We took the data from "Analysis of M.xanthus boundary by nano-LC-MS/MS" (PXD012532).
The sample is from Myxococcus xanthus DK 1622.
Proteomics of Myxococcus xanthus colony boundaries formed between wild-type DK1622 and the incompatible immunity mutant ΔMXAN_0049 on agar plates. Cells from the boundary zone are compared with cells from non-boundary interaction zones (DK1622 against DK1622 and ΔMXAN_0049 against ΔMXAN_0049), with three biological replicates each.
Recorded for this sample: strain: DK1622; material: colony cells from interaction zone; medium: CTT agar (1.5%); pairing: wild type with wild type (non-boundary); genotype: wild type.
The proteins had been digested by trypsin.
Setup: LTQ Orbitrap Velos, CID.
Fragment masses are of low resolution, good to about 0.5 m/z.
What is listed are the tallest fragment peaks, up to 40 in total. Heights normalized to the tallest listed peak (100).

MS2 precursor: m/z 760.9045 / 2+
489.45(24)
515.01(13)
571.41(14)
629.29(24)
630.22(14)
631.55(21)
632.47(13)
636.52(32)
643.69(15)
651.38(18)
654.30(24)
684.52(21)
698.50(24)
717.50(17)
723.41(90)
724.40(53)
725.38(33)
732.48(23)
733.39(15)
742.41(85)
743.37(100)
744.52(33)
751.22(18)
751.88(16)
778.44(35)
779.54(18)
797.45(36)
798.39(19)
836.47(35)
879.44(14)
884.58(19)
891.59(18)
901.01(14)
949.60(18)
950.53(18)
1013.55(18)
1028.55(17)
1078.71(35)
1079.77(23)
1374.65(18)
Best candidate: AGVDVELLSFDQVK as its M+1 isotope
Probability correct: 0.90
Modified residues: none; Chemical formula: C68H110N16O23; Intensity explained: 40%; Cleavages seen: 6 of 13; Stretches of unproven order: A1-V5, D11-K14
Ions assigned:
y4: 489.45
b6: 571.41
y5: 636.52
b7: 684.52
y6: 723.41
y6 M+1: 724.40
b8: 797.45
b8 M+1: 798.39
y7: 836.47
b9: 884.58
y8: 949.60
b10-H2O: 1013.55
y9: 1078.71
y9 M+1: 1079.77